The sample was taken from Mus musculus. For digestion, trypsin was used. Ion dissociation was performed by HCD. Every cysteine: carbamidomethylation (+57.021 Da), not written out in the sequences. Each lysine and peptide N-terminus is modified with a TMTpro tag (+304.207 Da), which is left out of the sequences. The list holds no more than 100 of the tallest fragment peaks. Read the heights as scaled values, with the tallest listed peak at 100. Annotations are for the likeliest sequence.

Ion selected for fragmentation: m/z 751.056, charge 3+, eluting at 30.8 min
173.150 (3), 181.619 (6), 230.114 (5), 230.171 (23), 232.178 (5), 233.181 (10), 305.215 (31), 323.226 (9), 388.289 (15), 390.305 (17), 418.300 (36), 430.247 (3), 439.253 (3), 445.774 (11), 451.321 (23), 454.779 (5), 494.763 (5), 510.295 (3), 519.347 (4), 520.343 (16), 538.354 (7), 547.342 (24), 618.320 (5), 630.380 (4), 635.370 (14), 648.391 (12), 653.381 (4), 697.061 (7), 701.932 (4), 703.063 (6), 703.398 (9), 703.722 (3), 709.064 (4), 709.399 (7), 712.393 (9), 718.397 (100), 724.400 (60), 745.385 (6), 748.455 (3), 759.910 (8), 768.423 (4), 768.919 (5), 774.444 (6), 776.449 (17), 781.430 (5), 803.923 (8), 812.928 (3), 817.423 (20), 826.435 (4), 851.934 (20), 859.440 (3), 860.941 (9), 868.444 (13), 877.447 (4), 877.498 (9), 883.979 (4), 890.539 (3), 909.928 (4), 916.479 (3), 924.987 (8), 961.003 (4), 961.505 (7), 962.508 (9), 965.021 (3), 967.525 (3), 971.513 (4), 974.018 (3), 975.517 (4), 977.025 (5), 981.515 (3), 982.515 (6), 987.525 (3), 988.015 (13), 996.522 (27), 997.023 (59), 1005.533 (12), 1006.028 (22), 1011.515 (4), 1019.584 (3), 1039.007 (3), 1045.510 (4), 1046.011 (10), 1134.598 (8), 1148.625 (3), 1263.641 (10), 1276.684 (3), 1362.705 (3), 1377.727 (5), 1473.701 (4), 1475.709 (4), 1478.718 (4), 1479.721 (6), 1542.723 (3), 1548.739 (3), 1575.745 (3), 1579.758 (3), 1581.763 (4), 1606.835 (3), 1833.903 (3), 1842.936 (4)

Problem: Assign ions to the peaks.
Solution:
ion	m/z
y1 +K	451.32
y2 +S[Phospho]	618.32
y5 2+ +VRD	494.76
y9	1475.71
b1 +I	418.30
b2 +E	547.34
b3 +T	648.39
b4 +Q	776.45
b5 +T	877.50
b7 +QE	1134.60
b8 +E	1263.64
b9 +V	1362.71
b10 2+ +R	759.91
b11 2+ +D	817.42
y2-H3PO4	520.34
y3-H3PO4	635.37
y5-H3PO4	890.54
y5-H3PO4 2+	445.77
y6-H3PO4	1019.58
y6-H3PO4 2+	510.30
y7-H3PO4	1148.63
y8-H3PO4	1276.68
y9-H3PO4	1377.73
y11-H3PO4	1606.84
y11-H3PO4 2+	803.92
y12-H3PO4 2+	868.44
b3-H2O	630.38
b12-H3PO4 2+	851.93
a1	390.31
a2	519.35
a4	748.46
precursor-H3PO4 3+	718.40
precursor-NH3 3+	745.39
internal TQ	230.11
tag ion	305.22

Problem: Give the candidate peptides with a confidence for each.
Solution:
* IETQTQEEVRDS[Phospho]K [0.99]